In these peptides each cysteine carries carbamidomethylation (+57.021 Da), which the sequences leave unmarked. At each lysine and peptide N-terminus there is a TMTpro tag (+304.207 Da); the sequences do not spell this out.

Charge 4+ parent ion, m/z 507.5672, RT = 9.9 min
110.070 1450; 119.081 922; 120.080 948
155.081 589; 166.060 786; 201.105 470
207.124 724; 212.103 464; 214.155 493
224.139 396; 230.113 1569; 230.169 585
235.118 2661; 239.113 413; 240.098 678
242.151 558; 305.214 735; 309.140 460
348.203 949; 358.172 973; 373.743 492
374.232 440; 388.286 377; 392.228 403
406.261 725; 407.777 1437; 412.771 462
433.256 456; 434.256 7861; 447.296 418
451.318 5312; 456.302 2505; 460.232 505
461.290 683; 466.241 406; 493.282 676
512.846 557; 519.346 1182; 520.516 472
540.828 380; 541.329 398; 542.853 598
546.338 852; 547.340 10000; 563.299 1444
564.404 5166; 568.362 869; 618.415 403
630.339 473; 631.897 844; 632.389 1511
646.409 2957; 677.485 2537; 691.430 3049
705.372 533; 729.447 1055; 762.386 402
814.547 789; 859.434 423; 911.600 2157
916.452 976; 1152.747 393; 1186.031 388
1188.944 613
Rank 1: ELVTQQLPHLLK - high
PTMs: only the fixed ones
Intensity explained: 76%
Protein's organism: Homo sapiens
What each peak is:
m/z 451.318: y_1
m/z 564.404: y_2
m/z 677.485: y_3
m/z 814.547: y_4
m/z 407.777: y_4²⁺
m/z 911.600: y_5
m/z 456.302: y_5²⁺
m/z 512.846: y_6²⁺
m/z 1152.747: y_7
m/z 691.430: y_9²⁺
m/z 461.290: y_9³⁺
m/z 434.256: b_1
m/z 547.340: b_2
m/z 646.409: b_3
m/z 568.362: y_7-NH3²⁺
m/z 632.389: y_8-NH3²⁺
m/z 729.447: b_4-H2O
m/z 406.261: a_1
m/z 519.346: a_2
m/z 618.415: a_3
m/z 207.124: int. PH-CO
m/z 212.103: int. TQ-H2O
m/z 214.155: int. QL-CO
m/z 230.113: int. TQ
m/z 235.118: int. PH
m/z 242.151: int. QL
m/z 348.203: int. LPH
m/z 358.172: int. TQQ
m/z 110.070: immonium H
m/z 305.214: cleaved tag

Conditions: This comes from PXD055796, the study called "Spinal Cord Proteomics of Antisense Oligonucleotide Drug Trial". Material from Homo sapiens was analysed. Recorded for this sample: run type: fraction series; material: spinal cord tissue; extract: high-pH reversed-phase peptide fraction; fraction: 23. The sample was digested using trypsin. Instrument: Orbitrap Astral, HCD.